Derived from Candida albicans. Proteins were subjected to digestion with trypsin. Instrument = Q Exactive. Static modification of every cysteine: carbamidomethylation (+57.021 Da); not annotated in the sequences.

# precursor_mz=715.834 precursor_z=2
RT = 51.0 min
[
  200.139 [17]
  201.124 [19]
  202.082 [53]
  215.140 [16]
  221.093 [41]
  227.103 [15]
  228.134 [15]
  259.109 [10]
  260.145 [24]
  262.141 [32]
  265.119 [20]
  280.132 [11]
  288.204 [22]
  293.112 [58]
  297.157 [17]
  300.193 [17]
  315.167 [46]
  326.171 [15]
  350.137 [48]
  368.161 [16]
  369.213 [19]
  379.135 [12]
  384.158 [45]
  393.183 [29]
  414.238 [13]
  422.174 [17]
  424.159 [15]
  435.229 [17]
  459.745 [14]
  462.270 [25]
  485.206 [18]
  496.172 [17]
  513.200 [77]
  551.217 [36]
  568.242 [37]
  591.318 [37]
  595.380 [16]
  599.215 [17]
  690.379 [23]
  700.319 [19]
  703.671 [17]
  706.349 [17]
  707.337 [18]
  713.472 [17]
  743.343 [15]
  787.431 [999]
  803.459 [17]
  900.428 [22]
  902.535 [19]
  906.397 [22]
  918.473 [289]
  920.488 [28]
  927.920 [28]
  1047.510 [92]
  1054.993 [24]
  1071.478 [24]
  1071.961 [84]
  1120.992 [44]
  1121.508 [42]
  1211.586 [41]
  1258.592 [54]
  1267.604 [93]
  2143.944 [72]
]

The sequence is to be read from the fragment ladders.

The precursor at m/z 715.834, charge 2+, has a neutral mass of 1429.653 Da.

y series, read from the C-terminus, beginning at water plus a proton (19.018):
y(n) 462.270: +443.252 = a stretch of undetermined residues
y(n) 591.318: +129.048 = E
y(n) 690.379: +99.061 = V
y(n) 787.431: +97.052 = P
y(n) 918.473: +131.042 = M
y(n) 1047.510: +129.037 = E
y(n) 1267.604: +220.094 = a gap, perhaps G + Y
Intact peptide (MH+) less the final y ion: 163.06 = Y

b series | from N-terminus | start H+ (1.007):
b2 221.093: +220.086 = a gap, perhaps G + Y
b3 384.158: +163.065 = Y
b4 513.200: +129.042 = E

Given the precursor mass, the b ion at 221.093 and the y ion at 1267.604 break bonds that are 57.03 apart: G

These singly charged ions give only part of the sequence: YGYEMPVE[gap 443.252].

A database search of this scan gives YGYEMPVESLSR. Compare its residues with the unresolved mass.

The gap of 443.252 is SLSR, calculated 443.249.
The peptide's calculated mass is 1429.655 Da.

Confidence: high
Peaks accounted for:
| m/z | ion |
|---|---|
| 787.431 | y7 |
| 918.473 | y8 |
| 1267.604 | y11 |
| 1047.510 | y9 |
| 513.200 | b4 |
| 293.112 | YE internal |
| 350.137 | GYE internal |
| 384.158 | b3 |
| 221.093 | b2 |
| 591.318 | y5 |
| 462.270 | y4 |
| 690.379 | y6 |
| 265.119 | YE-CO internal |
| 201.124 | SL internal |
| 485.206 | a4 |
| 326.171 | PVE internal |
| 459.745 | y8^2 |